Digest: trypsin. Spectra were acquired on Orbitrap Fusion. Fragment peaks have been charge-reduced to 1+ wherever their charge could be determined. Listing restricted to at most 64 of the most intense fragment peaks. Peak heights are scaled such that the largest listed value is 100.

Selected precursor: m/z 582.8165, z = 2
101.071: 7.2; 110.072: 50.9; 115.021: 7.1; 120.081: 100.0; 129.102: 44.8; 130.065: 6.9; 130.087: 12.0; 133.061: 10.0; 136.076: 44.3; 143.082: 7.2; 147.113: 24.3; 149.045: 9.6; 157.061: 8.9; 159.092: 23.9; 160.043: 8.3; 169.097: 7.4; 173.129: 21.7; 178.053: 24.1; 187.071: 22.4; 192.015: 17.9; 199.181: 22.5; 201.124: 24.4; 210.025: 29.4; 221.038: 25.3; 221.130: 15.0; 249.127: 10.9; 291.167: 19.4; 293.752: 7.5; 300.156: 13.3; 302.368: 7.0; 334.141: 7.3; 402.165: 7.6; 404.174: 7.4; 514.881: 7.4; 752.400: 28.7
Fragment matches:
| m/z | ion |
|---|---|
| 129.102 | y1-H2O |
| 136.076 | imm Y |
| 752.400 | y8 |
| 147.113 | y1 |
| 187.071 | b2 |
| 291.167 | y3 |
| 300.156 | b3 |
| 130.087 | y1-NH3 |
Candidate peptides:
1. EGLIGAYGLSGK - high, 90%
Molecular formula: C52H85N13O17
Cleavages seen: 5 of 11
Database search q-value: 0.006